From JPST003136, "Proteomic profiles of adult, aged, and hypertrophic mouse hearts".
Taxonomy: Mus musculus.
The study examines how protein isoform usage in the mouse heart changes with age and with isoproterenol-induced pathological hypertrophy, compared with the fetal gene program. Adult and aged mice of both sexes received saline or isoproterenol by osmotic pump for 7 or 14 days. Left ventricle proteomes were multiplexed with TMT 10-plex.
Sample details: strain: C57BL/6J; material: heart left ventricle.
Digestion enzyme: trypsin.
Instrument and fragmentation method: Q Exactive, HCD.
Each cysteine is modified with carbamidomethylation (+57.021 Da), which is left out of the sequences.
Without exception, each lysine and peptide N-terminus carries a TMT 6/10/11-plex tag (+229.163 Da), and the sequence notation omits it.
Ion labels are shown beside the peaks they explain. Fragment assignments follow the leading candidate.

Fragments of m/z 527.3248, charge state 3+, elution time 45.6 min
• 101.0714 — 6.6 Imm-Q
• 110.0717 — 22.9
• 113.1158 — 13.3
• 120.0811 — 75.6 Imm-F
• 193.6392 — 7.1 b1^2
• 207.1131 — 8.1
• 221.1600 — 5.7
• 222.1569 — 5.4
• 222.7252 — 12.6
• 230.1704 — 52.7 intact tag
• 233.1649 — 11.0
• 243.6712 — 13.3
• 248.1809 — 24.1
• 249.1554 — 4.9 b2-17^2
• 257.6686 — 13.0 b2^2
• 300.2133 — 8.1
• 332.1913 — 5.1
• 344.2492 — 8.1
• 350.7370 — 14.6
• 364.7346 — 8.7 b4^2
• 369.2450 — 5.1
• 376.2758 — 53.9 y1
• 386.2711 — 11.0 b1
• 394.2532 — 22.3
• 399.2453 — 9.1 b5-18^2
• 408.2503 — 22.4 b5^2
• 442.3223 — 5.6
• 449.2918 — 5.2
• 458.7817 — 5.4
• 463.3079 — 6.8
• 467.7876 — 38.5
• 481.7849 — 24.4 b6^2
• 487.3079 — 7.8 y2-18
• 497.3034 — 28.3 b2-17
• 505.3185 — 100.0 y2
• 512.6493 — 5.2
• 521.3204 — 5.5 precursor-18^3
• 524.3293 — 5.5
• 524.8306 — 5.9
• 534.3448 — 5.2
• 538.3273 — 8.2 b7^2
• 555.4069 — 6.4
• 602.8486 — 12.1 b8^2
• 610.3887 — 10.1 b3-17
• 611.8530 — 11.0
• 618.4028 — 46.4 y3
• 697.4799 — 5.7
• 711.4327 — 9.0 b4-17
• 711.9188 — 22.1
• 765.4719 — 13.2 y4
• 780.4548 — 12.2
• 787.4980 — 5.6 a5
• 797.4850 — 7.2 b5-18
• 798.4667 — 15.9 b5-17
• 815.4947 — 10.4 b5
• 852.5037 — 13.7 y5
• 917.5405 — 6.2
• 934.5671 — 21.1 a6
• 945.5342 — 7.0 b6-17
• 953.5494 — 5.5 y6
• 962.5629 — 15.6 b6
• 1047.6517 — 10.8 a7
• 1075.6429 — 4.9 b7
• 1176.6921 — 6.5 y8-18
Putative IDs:
1) RQLTSFIEK (very strong)
Calculated monoisotopic mass: 1578.9499 Da
Mass error: +1.7 ppm
Cleavages seen: 8 of 8
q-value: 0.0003